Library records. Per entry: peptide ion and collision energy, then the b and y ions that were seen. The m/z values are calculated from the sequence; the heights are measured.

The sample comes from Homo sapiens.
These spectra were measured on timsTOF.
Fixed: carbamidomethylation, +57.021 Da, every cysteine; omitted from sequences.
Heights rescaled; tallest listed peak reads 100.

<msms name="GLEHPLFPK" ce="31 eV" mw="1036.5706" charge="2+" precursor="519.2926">
<peak_mz>244.166 391.234 437.214 504.318 601.371 647.351 738.430 794.420 867.472</peak_mz>
<I>37.9 44.3 14.4 34.5 34.5 29.9 28.7 100.0 30.5</I>
<ann>"y2" "y3" "b4" "y4" "y5" "b6" "y6" "b7" "y7"</ann>
</msms>

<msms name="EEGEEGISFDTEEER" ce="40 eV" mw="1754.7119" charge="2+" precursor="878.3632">
<peak_mz>259.092 304.162 316.114 562.247 574.199 631.221 663.294 778.321 925.390 1012.422 1125.506 1182.527 1497.634</peak_mz>
<I>66.4 28.6 100.0 48.7 39.5 73.9 48.7 76.5 26.0 20.2 79.0 36.1 44.5</I>
<ann>"b2" "y2" "b3" "y4" "b5" "b6" "y5" "y6" "y7" "y8" "y9" "y10" "y13"</ann>
</msms>

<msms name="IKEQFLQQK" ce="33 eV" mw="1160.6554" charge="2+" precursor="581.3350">
<peak_mz>275.171 371.229 403.230 499.287 516.314 646.356 663.382 759.440 791.441 887.499 920.484 1048.579</peak_mz>
<I>55.3 34.8 77.3 76.5 36.4 6.8 59.1 15.1 90.1 46.2 100.0 33.3</I>
<ann>"y2" "b3" "y3" "b4" "y4" "b5" "y5" "b6" "y6" "b7" "y7" "y8"</ann>
</msms>